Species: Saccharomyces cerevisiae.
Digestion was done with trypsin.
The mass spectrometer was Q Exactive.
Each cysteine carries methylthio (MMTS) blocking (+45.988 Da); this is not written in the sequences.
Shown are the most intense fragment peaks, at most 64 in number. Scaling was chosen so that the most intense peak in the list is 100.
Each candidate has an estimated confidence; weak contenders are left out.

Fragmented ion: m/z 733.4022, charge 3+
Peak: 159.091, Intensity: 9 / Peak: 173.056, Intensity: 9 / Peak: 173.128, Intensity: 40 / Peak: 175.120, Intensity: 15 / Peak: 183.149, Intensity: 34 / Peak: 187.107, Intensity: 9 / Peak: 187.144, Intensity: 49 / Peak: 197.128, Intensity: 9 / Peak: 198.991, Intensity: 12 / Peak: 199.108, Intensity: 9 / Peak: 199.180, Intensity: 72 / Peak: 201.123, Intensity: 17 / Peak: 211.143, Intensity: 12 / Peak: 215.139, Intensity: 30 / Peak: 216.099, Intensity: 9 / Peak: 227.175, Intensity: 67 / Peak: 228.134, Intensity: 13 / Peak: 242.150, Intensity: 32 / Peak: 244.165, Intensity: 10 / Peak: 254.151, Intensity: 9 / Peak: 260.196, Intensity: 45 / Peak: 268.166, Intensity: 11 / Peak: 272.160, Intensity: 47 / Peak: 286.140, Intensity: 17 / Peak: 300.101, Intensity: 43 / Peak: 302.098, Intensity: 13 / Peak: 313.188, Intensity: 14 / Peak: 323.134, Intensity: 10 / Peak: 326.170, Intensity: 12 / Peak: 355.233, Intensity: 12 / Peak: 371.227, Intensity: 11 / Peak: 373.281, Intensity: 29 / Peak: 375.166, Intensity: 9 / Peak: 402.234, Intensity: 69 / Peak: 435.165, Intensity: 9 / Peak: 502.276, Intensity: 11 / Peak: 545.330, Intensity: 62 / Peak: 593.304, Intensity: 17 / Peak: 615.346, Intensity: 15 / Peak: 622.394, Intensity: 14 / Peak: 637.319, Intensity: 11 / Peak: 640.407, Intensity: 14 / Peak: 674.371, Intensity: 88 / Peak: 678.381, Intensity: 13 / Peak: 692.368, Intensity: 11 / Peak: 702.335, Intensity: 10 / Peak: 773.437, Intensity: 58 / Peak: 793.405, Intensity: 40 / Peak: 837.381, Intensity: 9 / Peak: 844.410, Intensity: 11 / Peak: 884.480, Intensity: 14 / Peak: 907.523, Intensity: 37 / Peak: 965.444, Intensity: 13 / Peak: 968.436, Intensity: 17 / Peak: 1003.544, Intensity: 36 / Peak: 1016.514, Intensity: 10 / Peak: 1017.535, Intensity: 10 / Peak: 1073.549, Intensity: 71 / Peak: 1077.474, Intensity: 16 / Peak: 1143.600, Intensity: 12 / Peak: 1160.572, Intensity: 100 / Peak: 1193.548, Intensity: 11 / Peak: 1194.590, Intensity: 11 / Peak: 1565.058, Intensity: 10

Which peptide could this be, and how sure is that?
ILLQATPSTLSGDQVEGDLLK (prob. 0.99)

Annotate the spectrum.
260.196 → y2
373.281 → y3
187.144 → y3 2+
545.330 → y5
674.371 → y6
773.437 → y7
1016.514 → y9
1073.549 → y10
1160.572 → y11
227.175 → b2
640.407 → b6
884.480 → y8-NH3
622.394 → b6-H2O
907.523 → b9-H2O
199.180 → a2
173.056 → internal GD
173.128 → internal LS-CO
197.128 → internal TL-H2O
199.108 → internal TP
201.123 → internal LS
215.139 → internal TL
228.134 → internal QV
242.150 → internal LQ
286.140 → internal TPS
302.098 → internal EGD
313.188 → internal LQA
355.233 → internal LLQ

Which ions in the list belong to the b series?
b2 and b6.

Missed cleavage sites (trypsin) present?
Missed sites: 0.

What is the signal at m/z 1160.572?
Peak at m/z 1160.572, assigned y11: the last 11 residues (SGDQVEGDLLK), charge 1+.